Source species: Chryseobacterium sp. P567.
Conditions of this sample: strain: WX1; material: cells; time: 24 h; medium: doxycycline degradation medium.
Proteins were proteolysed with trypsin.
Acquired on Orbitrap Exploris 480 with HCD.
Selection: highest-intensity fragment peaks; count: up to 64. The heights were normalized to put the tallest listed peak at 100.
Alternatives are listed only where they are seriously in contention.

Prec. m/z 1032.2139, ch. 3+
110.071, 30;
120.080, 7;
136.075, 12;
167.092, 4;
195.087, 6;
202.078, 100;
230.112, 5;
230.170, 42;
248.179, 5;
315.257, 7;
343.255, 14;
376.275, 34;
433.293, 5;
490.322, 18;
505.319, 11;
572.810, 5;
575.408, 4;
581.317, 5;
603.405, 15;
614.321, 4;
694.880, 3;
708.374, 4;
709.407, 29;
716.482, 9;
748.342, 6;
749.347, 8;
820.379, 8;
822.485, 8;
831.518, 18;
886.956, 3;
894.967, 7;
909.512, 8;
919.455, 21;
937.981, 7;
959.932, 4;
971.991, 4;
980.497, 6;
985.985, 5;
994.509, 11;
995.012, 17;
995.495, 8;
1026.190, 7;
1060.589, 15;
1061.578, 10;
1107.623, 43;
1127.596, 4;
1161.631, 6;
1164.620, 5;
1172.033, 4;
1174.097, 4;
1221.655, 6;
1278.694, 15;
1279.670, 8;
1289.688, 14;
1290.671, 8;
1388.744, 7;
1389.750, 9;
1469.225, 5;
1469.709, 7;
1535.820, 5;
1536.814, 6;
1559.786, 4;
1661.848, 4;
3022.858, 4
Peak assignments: y1 +K[TMT6plex] 376.28; y2 +E 505.32; y4 +GF 709.41; y5 +I 822.49; y6 +S 909.51; y8 +PT 1107.62; y9 +N 1221.66; y10 +G 1278.69; y11^2+ +H 708.37; y13 +SG 1559.79; b1 +[TMT6plex]-L 343.26; b2 +F 490.32; b3 +I 603.41; b4 +L 716.48; b5 +D 831.52; b7 +ND 1060.59; b8 +T 1161.63; b9 +Q 1289.69; b10 +V 1388.74; b11 +F 1535.82; b16^2+ 994.51; y15-NH3^2+ 894.97; b13-H2O 1661.85; b16-NH3^2+ 985.99; a1 315.26; a3 575.41; p-H2O^3+ 1026.19; int. GH-CO 167.09; int. GH 195.09; int. TQ 230.11; imm H 110.07; imm F 120.08; tag ion 230.17; b16^2+ 13C 995.01; b10 13C 1389.75; b11 13C 1536.81
Top candidate: [TMT6plex]-LFILDNDTQVFSGHGNPTSIGFEK[TMT6plex]
Estimated confidence: 0.99
Alternatives: none in contention
Modifications: a TMT 6/10/11-plex tag on the N-terminus and a TMT 6/10/11-plex tag on K24; Molecular formula: C135[13C]8H218N32[15N]2O42; Mass error: +0.7 ppm; Cleavages seen: 19 of 23; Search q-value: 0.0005; Protein: MBL fold metallo-hydrolase (EU348_06010, A0A411DK82); Protein positions: 182-205; Neutral mass: 3093.620 Da; Order taken from the database: N6-D7, S12-G13, P17-T18, G21-F22